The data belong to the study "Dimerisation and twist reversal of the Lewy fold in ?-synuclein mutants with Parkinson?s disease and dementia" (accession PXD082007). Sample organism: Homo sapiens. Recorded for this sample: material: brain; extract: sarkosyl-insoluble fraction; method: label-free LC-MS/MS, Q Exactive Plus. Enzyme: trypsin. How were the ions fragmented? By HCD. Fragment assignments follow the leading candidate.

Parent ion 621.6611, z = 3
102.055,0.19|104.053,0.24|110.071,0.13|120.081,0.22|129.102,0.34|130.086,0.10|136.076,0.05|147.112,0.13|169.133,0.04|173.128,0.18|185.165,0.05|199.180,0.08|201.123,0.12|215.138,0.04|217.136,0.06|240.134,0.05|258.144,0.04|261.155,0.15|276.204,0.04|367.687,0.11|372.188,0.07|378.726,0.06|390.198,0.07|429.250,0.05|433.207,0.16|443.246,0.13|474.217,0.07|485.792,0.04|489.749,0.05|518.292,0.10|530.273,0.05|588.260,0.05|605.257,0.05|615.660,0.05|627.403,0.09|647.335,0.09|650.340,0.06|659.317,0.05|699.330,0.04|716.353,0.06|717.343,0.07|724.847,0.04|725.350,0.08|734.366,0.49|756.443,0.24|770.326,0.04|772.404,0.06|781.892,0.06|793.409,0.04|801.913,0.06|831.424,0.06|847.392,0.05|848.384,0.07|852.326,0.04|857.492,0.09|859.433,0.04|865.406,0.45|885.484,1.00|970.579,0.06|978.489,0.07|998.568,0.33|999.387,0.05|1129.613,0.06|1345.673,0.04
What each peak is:
147.112  y1 +K
261.155  y2 +N
390.198  y3 +E
518.292  y4 +K
647.335  y5 +E
734.366  y6 +S
367.687  y6(2+)
865.406  y7 +M
433.207  y7(2+)
978.489  y8 +I
489.749  y8(2+)
627.403  b5
756.443  b6 +E
378.726  b6(2+)
885.484  b7 +E
443.246  b7(2+)
998.568  b8 +I
1129.613  b9 +M
1345.673  b11 +SE
801.913  b13(2+) +KE
129.102  y1-H2O
130.086  y1-NH3
372.188  y3-H2O
716.353  y6-H2O
717.343  y6-NH3
847.392  y7-H2O
848.384  y7-NH3
199.180  a2
857.492  a7
970.579  a8
615.660  parent-H2O(3+)
240.134  int(EK-H2O)
258.144  int(EK)
474.217  int(SEKE)
530.273  int(RLME)
102.055  imm. E
104.053  imm. M
What it could be:
* LIRLMEEIMSEKENK (0.99)
Modified residues: none | Formula: C79H139N21O26S2 | Calculated monoisotopic mass: 1861.9642 Da | Mass error: -1.4 ppm | Explained intensity: 76% | Bonds covered: 10 of 14 | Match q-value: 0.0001 | Protein match: Probable ATP-dependent RNA helicase DDX5 (DDX5, P17844) | Residues: 329-343 | Organism: Homo sapiens | Order not fixed by the main ion series: L1-M5